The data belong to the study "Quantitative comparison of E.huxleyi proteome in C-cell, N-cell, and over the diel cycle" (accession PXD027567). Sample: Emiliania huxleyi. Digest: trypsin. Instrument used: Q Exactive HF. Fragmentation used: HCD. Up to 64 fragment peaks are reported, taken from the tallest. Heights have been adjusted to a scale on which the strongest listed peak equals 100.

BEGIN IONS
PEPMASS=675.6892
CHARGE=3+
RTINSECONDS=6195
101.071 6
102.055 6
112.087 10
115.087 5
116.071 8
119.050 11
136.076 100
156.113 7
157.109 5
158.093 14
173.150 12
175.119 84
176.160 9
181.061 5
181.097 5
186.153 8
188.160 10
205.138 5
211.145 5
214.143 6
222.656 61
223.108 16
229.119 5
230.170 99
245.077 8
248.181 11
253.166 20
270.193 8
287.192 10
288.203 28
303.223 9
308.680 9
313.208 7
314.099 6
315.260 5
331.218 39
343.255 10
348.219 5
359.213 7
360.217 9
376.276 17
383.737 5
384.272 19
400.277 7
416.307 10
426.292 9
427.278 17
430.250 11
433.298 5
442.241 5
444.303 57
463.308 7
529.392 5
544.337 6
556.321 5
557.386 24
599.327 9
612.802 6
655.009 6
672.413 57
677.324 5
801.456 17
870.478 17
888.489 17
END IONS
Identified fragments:
ion	m/z
y1+	175.119
y3++	222.656
y5++	308.680
y10++	612.802
y11++	677.324
b1+	331.218
b2+	444.303
b3+	557.386
b4+	672.413
b5+	801.456
b6+	888.489
y1-H2O+	157.109
y1-NH3+	158.093
y2-H2O+	313.208
y3-NH3+	427.278
y3-NH3++	214.143
y5-NH3+	599.327
b2-H2O+	426.292
b6-H2O+	870.478
a1+	303.223
a2+	416.307
a3+	529.392
int. ID	229.119
int. DE	245.077
int. LR	270.193
int. GDLR	442.241
immonium Q	101.071
immonium E	102.055
immonium R-NH3	112.087
immonium Y	136.076
cleaved tag	230.170
Candidates, best first:
- (+229.16)-TIIDESYQTEGDLRR: 95%
Molecular formula: C83[13C]4H142N23[15N]O31
Theoretical neutral mass: 2024.0377 Da
Intensity explained: 71%
Bonds covered: 9 of 14
Protein match: Small ribosomal subunit protein uS13c (rps13, Q4G349)
Position in protein: 58-72
Species: Emiliania huxleyi
Measured neutral mass: 2024.046 Da
Residues whose order the peaks leave open: Y7-E10, G11-D12, L13-R14